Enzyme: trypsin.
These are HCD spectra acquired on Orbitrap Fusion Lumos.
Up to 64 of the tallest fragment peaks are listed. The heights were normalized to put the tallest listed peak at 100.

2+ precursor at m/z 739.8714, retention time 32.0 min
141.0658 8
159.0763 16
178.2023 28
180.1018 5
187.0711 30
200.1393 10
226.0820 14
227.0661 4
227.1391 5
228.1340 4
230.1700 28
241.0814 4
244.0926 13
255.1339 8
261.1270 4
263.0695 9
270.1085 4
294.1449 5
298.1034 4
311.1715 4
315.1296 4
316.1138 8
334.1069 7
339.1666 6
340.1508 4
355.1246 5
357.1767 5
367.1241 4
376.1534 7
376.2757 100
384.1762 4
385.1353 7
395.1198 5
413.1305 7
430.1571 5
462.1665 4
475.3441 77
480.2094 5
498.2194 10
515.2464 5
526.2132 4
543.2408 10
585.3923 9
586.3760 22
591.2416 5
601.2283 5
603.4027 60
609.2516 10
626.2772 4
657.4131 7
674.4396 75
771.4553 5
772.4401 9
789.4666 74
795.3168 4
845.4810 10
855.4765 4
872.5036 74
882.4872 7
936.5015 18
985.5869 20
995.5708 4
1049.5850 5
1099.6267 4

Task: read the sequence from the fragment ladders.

For precursor m/z 739.8714 and charge 2+: neutral mass 1477.728 Da.

The y-ion series, read from the C-terminus, with a start of 19.018 (water plus a proton):
y1 376.2757: +357.2579 = K(+229.16)
y2 475.3441: +99.0684 = V
y3 603.4027: +128.0586 = Q
y4 674.4396: +71.0369 = A
y5 789.4666: +115.0270 = D
y6 936.5015: +147.0349 = M(+15.99)
y7 1049.5850: +113.0835 = L/I
Taking the last y ion from MH+ leaves 429.15 = an unassigned stretch

Reading the b ions from the N-terminus, with a proton (1.007) as the start:
b 187.0711: +186.0638 = possibly W, or A + D, or E + G (order not shown)
b 316.1138: +129.0427 = E
b 430.1571: +114.0433 = N
b 543.2408: +113.0837 = L/I

Result: (186.0638 Da)ENLM[Oxidation]DAQVK[TMT6plex], incomplete where a mass is shown. Mass does not tell L from I, so L stands for either.

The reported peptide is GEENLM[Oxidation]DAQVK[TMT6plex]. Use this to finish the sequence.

The gap of 186.0638 is GE, calculated 186.064.
The peptide's calculated mass is 1477.729 Da.

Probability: 0.99
Annotation: 159.0763 [a2]; 187.0711 [b2]; 200.1393 [int(NL-CO)]; 226.0820 [int(EN-H2O)]; 228.1340 [int(NL)]; 230.1700 [intact tag]; 244.0926 [int(EN)]; 261.1270 [int(LM[Oxidation])]; 263.0695 [int(M[Oxidation]D)]; 298.1034 [b3-H2O]; 315.1296 [int(DAQ)]; 316.1138 [b3]; 334.1069 [int(M[Oxidation]DA)]; 339.1666 [int(ENL-H2O)]; 357.1767 [int(ENL)]; 376.1534 [int(LM[Oxidation]D)]; 376.2757 [y1]; 413.1305 [b4-NH3]; 430.1571 [b4]; 462.1665 [int(M[Oxidation]DAQ)]; 475.3441 [y2]; 515.2464 [a5]; 526.2132 [b5-NH3]; 543.2408 [b5]; 585.3923 [y3-H2O]; 586.3760 [y3-NH3]; 603.4027 [y3]; 626.2772 [b6-CH4SO]; 657.4131 [y4-NH3]; 674.4396 [y4]; 771.4553 [y5-H2O]; 772.4401 [y5-NH3]; 789.4666 [y5]; 872.5036 [y6-CH4SO]; 936.5015 [y6]; 985.5869 [y7-CH4SO]; 1049.5850 [y7]; 1099.6267 [y8-CH4SO]